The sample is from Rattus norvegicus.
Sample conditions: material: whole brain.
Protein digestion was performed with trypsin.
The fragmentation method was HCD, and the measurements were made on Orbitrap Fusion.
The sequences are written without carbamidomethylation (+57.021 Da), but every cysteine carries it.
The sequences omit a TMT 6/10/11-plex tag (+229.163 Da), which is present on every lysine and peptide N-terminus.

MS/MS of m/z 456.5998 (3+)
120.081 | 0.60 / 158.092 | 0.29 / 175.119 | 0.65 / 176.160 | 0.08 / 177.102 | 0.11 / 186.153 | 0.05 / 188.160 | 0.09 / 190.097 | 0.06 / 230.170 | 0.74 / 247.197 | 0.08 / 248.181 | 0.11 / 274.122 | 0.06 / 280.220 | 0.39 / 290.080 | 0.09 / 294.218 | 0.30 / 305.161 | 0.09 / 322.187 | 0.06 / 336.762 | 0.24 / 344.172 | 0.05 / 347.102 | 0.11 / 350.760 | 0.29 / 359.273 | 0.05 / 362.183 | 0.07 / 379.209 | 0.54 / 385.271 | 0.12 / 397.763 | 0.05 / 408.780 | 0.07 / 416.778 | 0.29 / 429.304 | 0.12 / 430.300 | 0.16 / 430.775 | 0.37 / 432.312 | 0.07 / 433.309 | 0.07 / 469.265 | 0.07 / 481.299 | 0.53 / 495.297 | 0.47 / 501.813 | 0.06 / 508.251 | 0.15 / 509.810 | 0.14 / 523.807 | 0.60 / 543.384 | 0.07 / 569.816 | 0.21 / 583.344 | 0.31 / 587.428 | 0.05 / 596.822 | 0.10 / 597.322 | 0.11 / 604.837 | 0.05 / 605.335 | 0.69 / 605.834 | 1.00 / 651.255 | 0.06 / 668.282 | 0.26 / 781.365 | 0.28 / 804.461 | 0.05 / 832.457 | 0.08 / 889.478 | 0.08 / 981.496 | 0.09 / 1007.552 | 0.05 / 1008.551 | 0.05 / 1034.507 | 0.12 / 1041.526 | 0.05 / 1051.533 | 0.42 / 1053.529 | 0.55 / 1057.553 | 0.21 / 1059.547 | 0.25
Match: KICEGFR (very strong, 99%)
Formula: C55[13C]8H104N14[15N]2O15S | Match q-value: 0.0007 | Residues the ladder does not order: none
Peak identities: 120.081 = immonium F, 158.092 = y1-NH3, 175.119 = y1, 230.170 = whole tag, 294.218 = b1++, 305.161 = y2-NH3, 322.187 = y2, 347.102 = int(CEG), 350.760 = b2++, 362.183 = y3-NH3, 379.209 = y3, 430.775 = b3++, 495.297 = b4++, 508.251 = y4, 523.807 = b5++, 587.428 = b1, 651.255 = y5-NH3, 668.282 = y5, 781.365 = y6